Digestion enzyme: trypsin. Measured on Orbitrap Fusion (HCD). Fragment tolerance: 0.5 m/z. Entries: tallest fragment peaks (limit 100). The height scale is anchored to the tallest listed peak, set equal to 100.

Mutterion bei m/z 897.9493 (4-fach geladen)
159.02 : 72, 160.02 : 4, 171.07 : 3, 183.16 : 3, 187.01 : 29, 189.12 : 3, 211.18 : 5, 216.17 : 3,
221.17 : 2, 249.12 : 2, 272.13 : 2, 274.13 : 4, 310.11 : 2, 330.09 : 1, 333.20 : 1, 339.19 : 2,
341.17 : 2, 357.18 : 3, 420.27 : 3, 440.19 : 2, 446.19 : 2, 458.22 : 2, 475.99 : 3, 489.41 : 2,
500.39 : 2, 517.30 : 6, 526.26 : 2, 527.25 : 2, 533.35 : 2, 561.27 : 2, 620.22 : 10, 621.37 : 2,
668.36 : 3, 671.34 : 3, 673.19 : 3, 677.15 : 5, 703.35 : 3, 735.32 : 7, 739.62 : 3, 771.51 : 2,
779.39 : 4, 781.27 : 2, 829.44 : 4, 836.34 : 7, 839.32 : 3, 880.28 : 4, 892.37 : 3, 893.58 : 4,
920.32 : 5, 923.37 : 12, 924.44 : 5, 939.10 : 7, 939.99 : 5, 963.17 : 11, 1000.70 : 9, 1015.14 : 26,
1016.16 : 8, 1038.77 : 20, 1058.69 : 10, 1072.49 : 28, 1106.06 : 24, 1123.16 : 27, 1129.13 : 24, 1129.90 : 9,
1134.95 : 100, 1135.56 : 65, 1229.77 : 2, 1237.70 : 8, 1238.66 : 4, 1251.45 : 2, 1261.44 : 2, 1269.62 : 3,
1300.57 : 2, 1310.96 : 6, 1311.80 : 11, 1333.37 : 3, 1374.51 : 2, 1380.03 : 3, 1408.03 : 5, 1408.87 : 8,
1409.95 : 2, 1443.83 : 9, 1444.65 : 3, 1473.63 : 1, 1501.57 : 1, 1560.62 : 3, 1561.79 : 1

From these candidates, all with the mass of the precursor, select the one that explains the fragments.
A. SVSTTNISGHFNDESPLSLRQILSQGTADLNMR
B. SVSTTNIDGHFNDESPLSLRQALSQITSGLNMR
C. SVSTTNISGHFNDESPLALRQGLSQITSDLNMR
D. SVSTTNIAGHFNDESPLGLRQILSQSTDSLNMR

D fits best. Number of matched b and y ions: 18 for A, 17 for B, 20 for C and 37 for D.

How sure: 99%
Peak labels: 1134.95 [y31+++], 159.02 [a2], 187.01 [b2], 1072.49 [y29+++], 1123.16 [y20++], 1015.14 [y18++], 1129.13 [y31-H2O+++ or y31-NH3+++], 1106.06 [y30+++], 1038.77 [y28+++], 923.37 [y8], 963.17 [y26+++], 620.22 [y5], 1058.69 [y19++], 1443.83 [y26++], 1000.70 [y27+++], 1237.70 [y22++], 836.34 [y7], 735.32 [y6], 924.44 [y8 isotope], 829.44 [b16++], 274.13 [b3], 420.27 [y3], 1269.62 [b24++], 1560.62 [b15], 703.35 [b7], 357.18 [b4-H2O], 621.37 [y5 isotope], 1251.45 [y11], 458.22 [b5-H2O], 1473.63 [b14], 1561.79 [b15 isotope]